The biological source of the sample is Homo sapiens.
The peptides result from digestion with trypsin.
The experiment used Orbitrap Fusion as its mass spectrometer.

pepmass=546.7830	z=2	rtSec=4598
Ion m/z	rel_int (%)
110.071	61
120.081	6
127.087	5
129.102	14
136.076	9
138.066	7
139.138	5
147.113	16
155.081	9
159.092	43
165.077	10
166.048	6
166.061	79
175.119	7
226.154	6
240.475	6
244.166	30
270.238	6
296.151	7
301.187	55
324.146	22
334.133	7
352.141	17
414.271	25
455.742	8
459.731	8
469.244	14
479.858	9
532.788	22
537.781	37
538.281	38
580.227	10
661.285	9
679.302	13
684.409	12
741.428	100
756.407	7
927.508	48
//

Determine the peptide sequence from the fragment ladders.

At charge 2+, a precursor m/z of 546.7830 gives a neutral mass of 1091.551 Da.

From the C-terminus, the y series, with water plus one proton (19.018) as its origin:
y1 147.113: +128.095 = K
y2 244.166: +97.053 = P
y3 301.187: +57.021 = G
y4 414.271: +113.084 = L/I
y? 684.409: +270.138 = a gap that fits N + R (order open)
y? 741.428: +57.019 = G
y? 927.508: +186.080 = W
Gap between the last y ion and the whole peptide (MH+): 165.05 = H with the terminal +27.99

b ions read from the N-terminal end; the starting point is a proton (1.007):
b1 166.061: +165.054 = H with the terminal +27.99
b2 352.141: +186.080 = W
b? 580.227: +228.086 = a gap that fits M + P, or N + N (order open)
b? 679.302: +99.075 = V

b 580.227 plus y 684.409 differs from the neutral mass plus two protons by 171.07 = a gap that fits G + N (order open)

Partial sequence: [Formyl]-HWG[gap 171.07]VLGPK. Read L as L or I.

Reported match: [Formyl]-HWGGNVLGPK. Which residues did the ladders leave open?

- GN: calculated 171.064, observed 171.07
Its calculated mass is 1091.551 Da, and the precursor gives 1091.551.

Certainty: 90%
Ions assigned: 147.113 = y1; 244.166 = y2; 301.187 = y3; 414.271 = y4; 684.409 = y7; 741.428 = y8; 927.508 = y9; 166.061 = b1; 352.141 = b2; 580.227 = b5; 679.302 = b6; 129.102 = y1-H2O; 226.154 = y2-H2O; 455.742 = y9-NH3^2; 334.133 = b2-H2O; 661.285 = b6-H2O; 138.066 = a1; 324.146 = a2; 537.781 = parent-H2O^2; 127.087 = int GP-CO; 155.081 = int GP; 110.071 = imm H; 159.092 = imm W; 538.281 = parent-H2O^2 isotope